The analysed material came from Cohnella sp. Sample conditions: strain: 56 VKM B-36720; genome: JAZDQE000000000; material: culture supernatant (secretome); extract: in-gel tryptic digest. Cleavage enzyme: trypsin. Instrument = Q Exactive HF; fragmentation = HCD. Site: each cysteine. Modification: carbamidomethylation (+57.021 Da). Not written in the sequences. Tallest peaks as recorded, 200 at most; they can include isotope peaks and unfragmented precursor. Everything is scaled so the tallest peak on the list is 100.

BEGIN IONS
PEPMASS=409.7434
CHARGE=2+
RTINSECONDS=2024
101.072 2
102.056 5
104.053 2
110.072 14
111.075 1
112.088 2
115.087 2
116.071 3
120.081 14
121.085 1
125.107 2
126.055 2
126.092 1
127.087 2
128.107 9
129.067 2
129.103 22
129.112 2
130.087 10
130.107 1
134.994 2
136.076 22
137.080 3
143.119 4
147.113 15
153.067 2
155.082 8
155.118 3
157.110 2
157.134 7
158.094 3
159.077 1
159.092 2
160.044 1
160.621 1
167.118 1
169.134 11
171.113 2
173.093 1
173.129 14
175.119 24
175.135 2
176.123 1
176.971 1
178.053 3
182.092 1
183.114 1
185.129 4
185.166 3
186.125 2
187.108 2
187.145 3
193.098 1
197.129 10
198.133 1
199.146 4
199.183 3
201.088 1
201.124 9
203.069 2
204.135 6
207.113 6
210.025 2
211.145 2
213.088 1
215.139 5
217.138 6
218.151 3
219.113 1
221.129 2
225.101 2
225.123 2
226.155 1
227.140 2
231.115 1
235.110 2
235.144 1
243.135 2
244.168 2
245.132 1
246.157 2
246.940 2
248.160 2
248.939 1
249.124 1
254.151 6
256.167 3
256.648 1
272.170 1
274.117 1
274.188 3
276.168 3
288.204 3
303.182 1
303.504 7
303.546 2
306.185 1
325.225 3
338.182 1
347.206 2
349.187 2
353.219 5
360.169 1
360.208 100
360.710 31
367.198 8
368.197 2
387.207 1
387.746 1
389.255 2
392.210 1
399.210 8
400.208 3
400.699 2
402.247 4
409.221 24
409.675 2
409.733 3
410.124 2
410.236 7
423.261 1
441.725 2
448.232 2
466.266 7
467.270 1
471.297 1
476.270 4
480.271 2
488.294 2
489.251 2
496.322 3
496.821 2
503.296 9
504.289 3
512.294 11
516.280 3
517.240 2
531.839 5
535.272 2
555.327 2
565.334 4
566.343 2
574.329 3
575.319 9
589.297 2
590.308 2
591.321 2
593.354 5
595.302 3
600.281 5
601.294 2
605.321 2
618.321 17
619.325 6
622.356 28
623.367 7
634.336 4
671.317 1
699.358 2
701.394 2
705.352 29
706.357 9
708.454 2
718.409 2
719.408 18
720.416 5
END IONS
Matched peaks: y1 = 147.113, y2 = 204.135, y3 = 367.198, y4 = 466.266, y5 = 565.334, y6 = 622.356, y7 = 719.408, y7 2+ = 360.208, b2 = 197.129, b3 = 254.151, b4 = 353.219, y1-H2O = 129.103, y1-NH3 = 130.087, y2-H2O = 186.125, y2-NH3 = 187.108, y3-H2O = 349.187, y4-NH3 2+ = 225.123, a2 = 169.134, a3 = 226.155, a4 = 325.225, int GVV = 256.167, int PGVVY = 516.280, immonium Y = 136.076, y1-H2O M+1 = 130.107, immonium Y M+1 = 137.080, b2 M+1 = 198.133, y7 2+ M+1 = 360.710, y3 M+1 = 368.197, y4 M+1 = 467.270, y5 M+1 = 566.343, y7 M+1 = 720.416
Best candidate: VPGVVYGK - 0.99
Mods: none; Formula: C39H63N9O10; Share of listed intensity explained: 41%; Bonds covered: 7 of 7; Measured neutral mass: 817.472 Da